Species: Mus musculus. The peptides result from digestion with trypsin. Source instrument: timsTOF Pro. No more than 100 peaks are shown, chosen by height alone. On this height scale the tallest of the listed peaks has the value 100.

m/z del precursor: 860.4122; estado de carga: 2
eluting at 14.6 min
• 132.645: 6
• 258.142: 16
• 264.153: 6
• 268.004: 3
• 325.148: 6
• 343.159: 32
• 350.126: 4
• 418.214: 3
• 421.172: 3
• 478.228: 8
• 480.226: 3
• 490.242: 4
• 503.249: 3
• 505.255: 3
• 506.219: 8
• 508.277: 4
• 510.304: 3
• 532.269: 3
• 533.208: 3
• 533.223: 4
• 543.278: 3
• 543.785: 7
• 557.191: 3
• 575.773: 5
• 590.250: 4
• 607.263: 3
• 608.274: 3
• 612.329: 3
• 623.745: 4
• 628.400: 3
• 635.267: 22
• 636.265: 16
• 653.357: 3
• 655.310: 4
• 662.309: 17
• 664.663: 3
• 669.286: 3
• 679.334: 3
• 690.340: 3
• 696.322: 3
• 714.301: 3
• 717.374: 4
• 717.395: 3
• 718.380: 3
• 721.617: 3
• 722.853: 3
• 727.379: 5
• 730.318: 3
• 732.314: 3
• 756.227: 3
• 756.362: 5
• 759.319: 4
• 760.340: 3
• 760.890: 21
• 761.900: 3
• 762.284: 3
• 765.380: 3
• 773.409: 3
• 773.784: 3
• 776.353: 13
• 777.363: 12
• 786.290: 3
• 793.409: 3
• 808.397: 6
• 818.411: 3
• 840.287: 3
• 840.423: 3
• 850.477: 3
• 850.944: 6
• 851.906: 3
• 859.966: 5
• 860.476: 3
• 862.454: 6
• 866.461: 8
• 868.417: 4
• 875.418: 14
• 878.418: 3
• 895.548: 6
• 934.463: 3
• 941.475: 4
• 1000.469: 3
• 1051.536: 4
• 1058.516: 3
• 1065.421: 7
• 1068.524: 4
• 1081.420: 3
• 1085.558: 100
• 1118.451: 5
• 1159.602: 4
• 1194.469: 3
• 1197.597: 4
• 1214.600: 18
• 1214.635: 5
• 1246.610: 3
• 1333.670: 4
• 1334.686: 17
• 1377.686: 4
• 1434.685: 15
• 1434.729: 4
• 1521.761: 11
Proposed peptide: (+57.02)-DLGYEPLVNWEEAK (prob. 70%); else something unlisted (prob. 30%)
Measured neutral mass: 1718.810 Da
Identified fragments:
| m/z | ion |
|---|---|
| 662.309 | y5 |
| 776.353 | y6 |
| 875.418 | y7 |
| 1085.558 | y9 |
| 543.278 | y9++ |
| 1214.600 | y10 |
| 1377.686 | y11 |
| 1434.685 | y12 |
| 343.159 | b3 |
| 506.219 | b4 |
| 635.267 | b5 |
| 732.314 | b6 |
| 1058.516 | b9 |
| 759.319 | y6-NH3 |
| 1068.524 | y9-NH3 |
| 765.380 | y13-H2O++ |
| 325.148 | b3-H2O |
| 714.301 | b6-H2O |
| 258.142 | a2 |
| 478.228 | a4 |
| 851.906 | p-NH3++ |
| 503.249 | internal-YEPL |
| 636.265 | b5 M+1 |
| 777.363 | y6 M+1 |